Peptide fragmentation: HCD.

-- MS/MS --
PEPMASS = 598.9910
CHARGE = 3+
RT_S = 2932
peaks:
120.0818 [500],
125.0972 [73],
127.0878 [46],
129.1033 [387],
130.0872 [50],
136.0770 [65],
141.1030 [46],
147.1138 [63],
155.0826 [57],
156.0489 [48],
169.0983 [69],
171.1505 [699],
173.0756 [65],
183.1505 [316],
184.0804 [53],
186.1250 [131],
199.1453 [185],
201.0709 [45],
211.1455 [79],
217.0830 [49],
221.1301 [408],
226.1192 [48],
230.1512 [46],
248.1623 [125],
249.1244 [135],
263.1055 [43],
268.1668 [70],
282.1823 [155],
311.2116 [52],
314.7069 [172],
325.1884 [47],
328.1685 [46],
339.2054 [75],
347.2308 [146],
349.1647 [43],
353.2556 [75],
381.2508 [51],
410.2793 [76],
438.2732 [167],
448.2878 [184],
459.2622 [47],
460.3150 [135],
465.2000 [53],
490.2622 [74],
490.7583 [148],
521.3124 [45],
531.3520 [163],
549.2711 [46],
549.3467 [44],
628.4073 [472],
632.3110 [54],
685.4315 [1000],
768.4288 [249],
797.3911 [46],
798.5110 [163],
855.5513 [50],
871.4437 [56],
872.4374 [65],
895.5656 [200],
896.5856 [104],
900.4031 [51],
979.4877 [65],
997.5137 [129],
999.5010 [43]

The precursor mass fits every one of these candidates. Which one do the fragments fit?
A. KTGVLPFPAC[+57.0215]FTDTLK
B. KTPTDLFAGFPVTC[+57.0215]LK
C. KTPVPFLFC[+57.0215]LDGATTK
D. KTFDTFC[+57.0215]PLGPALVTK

Pick D, KTFDTFC[+57.0215]PLGPALVTK. Number of matched b and y ions: 2 for A, 2 for B, 3 for C and 13 for D.

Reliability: 0.99
Fragment assignments:
mz,ion
685.4315,y7
120.0818,immonium F
628.4073,y6
129.1033,y1-H2O
895.5656,y9
448.2878,y9^2
314.7069,y6^2
798.5110,y8
531.3520,y5
282.1823,internal PAL
347.2308,y3
460.3150,y4
248.1623,y2
339.2054,internal LGPA
268.1668,internal PLG
147.1138,y1
465.2000,internal TFDT
900.4031,b7
381.2508,internal PALV
130.0872,y1-NH3
226.1192,internal GPA
230.1512,b2
549.3467,internal PLGPAL